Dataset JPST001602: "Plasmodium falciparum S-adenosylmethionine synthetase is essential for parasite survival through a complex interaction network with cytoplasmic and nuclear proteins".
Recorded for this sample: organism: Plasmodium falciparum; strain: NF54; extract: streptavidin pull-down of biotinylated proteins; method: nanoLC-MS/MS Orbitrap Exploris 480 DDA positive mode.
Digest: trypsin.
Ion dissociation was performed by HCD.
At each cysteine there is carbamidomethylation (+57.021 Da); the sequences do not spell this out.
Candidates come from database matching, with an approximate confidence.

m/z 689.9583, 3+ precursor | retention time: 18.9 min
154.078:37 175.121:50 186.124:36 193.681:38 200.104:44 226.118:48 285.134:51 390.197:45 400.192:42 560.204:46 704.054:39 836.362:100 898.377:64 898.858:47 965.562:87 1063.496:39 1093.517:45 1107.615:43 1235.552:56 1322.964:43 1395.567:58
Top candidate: ICGDNICGDNICGDDKNK (confidence 90%)
Explained intensity: 28% | Backbone bonds with an ion: 5 of 17 | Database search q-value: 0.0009
Labelled peaks: y7 836.362; y9 +NI 1063.496; y11 +GD 1235.552; y12 +C 1395.567; b5 560.204